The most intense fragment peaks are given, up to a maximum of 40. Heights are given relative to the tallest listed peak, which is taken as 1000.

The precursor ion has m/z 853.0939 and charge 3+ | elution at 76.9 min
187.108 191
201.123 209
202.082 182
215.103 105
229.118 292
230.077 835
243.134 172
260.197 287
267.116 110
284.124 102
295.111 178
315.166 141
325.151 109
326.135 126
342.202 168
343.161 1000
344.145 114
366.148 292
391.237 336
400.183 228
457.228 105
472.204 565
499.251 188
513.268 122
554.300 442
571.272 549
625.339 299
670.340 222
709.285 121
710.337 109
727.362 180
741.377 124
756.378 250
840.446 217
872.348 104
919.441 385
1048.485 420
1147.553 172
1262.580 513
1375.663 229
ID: NDIEVVGINDLIDVEYMAYMLK, secure, 99%
PTMs: none
Monoisotopic mass: 2556.2492 Da
Backbone bonds with an ion: 17 of 21
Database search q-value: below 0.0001
Measured neutral mass: 2556.260 Da
Order not fixed by the main ion series: N1-D2, N9-L11, L21-K22
Fragment annotation: {"260.197": "y2+ +LK", "391.237": "y3+ +M", "554.300": "y4+ +Y", "625.339": "y5+ +A", "756.378": "y6+ +M", "919.441": "y7+ +Y", "1048.485": "y8+ +E", "1147.553": "y9+ +V", "1262.580": "y10+ +D", "1375.663": "y11+ +I", "230.077": "b2+ +ND", "343.161": "b3+ +I", "472.204": "b4+ +E", "571.272": "b5+ +V", "670.340": "b6+ +V", "727.362": "b7+ +G", "840.446": "b8+ +I", "325.151": "b3-H2O+", "326.135": "b3-NH3+", "710.337": "b7-NH3+", "202.082": "a2+", "315.166": "a3+", "187.108": "internal-DV-CO", "201.123": "internal-DI-CO", "215.103": "internal-DV", "229.118": "internal-DI", "243.134": "internal-IE", "267.116": "internal-YM-CO", "295.111": "internal-YM", "342.202": "internal-IEV", "344.145": "internal-DVE", "366.148": "internal-YMA", "400.183": "internal-GIND", "457.228": "internal-DIEV"}

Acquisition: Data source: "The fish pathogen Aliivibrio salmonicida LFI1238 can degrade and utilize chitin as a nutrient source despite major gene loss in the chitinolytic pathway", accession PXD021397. Sample source (organism): Aliivibrio salmonicida LFI1238. Sample conditions: strain: LFI1238; medium: minimal medium with 1% beta-chitin as sole carbon source; time: mid-exponential phase. Protease: trypsin. Fragment spectra were generated by HCD and measured on Q Exactive.